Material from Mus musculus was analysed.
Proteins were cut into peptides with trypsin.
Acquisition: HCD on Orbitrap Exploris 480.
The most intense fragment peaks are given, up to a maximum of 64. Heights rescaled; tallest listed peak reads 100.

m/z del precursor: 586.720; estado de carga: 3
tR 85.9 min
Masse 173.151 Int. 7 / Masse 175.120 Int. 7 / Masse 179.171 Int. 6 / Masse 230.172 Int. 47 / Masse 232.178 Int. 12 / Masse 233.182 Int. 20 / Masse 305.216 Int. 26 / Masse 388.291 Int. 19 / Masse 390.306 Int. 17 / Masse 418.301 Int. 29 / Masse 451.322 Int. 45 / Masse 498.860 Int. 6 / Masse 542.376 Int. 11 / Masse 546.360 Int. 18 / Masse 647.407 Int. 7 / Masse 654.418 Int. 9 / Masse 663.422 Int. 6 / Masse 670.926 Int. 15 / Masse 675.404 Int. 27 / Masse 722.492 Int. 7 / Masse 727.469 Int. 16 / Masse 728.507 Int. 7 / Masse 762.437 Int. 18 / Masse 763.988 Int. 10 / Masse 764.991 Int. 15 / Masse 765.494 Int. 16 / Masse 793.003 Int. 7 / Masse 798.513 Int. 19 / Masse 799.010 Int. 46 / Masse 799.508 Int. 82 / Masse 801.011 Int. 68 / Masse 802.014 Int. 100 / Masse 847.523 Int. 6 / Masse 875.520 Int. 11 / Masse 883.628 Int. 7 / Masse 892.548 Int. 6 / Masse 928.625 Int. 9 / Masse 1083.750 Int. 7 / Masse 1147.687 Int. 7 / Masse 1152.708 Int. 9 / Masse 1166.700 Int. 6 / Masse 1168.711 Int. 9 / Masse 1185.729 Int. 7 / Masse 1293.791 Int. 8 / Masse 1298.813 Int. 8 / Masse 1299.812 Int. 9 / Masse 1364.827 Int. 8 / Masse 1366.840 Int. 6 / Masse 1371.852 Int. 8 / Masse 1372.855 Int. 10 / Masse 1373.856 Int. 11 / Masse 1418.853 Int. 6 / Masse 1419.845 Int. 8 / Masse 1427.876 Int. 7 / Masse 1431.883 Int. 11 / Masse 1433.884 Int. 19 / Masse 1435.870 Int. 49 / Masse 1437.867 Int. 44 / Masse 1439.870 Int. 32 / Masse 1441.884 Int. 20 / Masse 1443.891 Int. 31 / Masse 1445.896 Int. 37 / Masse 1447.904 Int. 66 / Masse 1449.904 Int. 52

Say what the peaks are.
451.322 y(1)+ +K[TMTpro]; 883.628 y(2)+ +K[TMTpro]; 498.860 y(3)++ +L; 1083.750 y(4)+ +S; 542.376 y(4)++; 670.926 y(6)++ +QE; 418.301 b(1)+ +[TMTpro]-L; 546.360 b(2)+ +Q; 675.404 b(3)+ +E; 762.437 b(4)+ +S; 875.520 b(5)+ +L; 654.418 b(6)++ +K[TMTpro]; 390.306 a(1)+; 647.407 a(3)+; 847.523 a(5)+; 305.216 intact tag

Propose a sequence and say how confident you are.
[TMTpro]-LQESLK[TMTpro]K[TMTpro] [0.99]

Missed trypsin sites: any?
The enzyme failed to cut after K6, giving a count of 1.

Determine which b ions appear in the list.
b1, b2, b3, b4, b5 and b6.

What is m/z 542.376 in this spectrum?
Peak m/z 542.376 -> y(4)++: the last 4 residues (SLKK), charge 2+.

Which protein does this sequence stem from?
Pyridoxal-dependent decarboxylase domain-containing protein 1 (Pdxdc1, Q99K01), residues 367 to 373.